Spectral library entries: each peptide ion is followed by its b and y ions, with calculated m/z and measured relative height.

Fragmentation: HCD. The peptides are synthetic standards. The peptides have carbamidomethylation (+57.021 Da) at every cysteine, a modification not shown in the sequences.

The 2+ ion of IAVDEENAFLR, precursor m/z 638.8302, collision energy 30
-----
175.12=9 y1
185.13=65 b2
284.20=6 b3
288.20=8 y2
399.22=5 b4
435.27=10 y3
506.31=9 y4
546.77=8 y9++
620.35=20 y5
749.39=23 y6
878.44=32 y7
993.46=100 y8
1092.53=59 y9
1163.57=26 y10
-----

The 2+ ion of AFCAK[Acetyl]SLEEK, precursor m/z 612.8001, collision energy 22
-----
147.11=5 y1
219.11=19 b2
276.16=8 y2
379.14=22 b3
405.20=9 y3
450.18=6 b4
503.75=100 y8++
518.28=5 y4
577.28=19 y9++
605.31=27 y5
620.29=12 b5
707.32=3 b6
775.42=20 y6
820.40=3 b7
846.46=39 y7
949.44=5 b8
1006.49=55 y8
1078.49=4 b9
-----

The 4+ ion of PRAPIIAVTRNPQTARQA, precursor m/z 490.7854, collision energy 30
-----
211.63=4 b4++
268.17=4 b5++
324.71=4 b6++
325.20=6 b3
360.23=4 b7++
386.21=5 y7++
422.25=2 b4
445.25=3 y4
521.28=5 y9++
535.34=70 b5
546.30=13 y5
571.80=50 y10++
595.36=6 b11++
621.34=61 y11++
656.86=100 y12++
674.36=1 y6
713.40=16 y13++
719.46=11 b7
771.41=3 y7
-----